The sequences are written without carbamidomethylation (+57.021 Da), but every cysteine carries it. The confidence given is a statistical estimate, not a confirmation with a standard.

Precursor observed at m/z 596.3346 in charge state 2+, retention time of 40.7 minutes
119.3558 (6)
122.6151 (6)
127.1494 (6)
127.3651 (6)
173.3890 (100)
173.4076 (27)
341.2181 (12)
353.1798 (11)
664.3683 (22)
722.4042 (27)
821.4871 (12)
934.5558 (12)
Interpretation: EQLVVELFSK
Match probability: 90%
Mods: none; Error: -0.0 ppm; Share of listed intensity explained: 30%; Protein match: Small ribosomal subunit protein uS4 (rpsD, A0A0D8FYR5); Position in protein: 199-208; Protein's organism: Ferrimicrobium acidiphilum; Observed mass: 1190.655 Da; Residues whose order the peaks leave open: E1-Q2, V5-K10
Marked peaks:
| m/z | ion |
|---|---|
| 341.2181 | internal-QLV |
| 353.1798 | b3-H2O |
| 722.4042 | y6 |
| 821.4871 | y7 |
| 934.5558 | y8 |

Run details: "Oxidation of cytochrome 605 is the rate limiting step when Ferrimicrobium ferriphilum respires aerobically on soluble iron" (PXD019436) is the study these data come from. The sample analysed here came from Ferrimicrobium acidiphilum DSM 19497. Sample conditions: run type: fraction series; strain: DSM 19497; material: cells; fraction: basic reverse phase fraction 10. Protease: trypsin. Peptides were fragmented with HCD and the spectra were recorded on Orbitrap Fusion.